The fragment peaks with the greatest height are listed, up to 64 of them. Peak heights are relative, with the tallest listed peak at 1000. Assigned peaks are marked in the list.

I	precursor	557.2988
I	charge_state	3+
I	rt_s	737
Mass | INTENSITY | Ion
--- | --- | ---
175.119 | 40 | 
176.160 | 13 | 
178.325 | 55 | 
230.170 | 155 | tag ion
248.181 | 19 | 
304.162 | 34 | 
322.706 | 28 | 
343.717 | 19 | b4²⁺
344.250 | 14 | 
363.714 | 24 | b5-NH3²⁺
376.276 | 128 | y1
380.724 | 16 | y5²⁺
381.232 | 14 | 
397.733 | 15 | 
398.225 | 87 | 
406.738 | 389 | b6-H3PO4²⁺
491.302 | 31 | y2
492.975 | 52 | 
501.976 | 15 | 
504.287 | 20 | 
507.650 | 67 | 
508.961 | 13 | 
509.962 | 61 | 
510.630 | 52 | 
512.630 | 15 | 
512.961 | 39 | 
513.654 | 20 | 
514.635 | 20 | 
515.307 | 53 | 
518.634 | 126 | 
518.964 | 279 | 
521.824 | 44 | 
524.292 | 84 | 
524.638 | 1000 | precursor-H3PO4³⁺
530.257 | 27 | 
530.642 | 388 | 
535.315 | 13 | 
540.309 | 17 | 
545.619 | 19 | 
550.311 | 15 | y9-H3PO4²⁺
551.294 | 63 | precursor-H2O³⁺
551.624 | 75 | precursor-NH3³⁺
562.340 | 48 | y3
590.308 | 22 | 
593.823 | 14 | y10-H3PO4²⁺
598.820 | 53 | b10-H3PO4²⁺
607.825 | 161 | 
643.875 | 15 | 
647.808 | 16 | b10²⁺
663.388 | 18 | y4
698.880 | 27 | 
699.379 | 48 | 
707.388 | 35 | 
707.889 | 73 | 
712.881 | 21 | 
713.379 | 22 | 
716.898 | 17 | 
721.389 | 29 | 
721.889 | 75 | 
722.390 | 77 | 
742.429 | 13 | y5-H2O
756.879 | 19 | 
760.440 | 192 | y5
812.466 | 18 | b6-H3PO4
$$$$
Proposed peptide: (+229.16)-RSGRGS(+79.97)PTADK(+229.16) (99%)
PTMs: a TMT 6/10/11-plex tag on the N-terminus, phosphorylation on S6 and a TMT 6/10/11-plex tag on K11 | Chemical formula: C60[13C]8H119N20[15N]2O24P | Precursor error: +1.9 ppm | Matched intensity: 49% | Backbone bonds with an ion: 6 of 10 | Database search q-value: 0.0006 | Neutral mass: 1668.875 Da | Stretches of unproven order: R1-R4, G5-S6

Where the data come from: The sample is from Mus musculus. Conditions of this sample: strain: C57BL/6J; material: quadriceps muscle; extract: TiO2 phosphopeptide enrichment (acetyl-lysine flow-through); sex: male; mixed groups: young, aged, aged + Corylin, pooled reference. Digested with trypsin. Instrument | Orbitrap Fusion Lumos.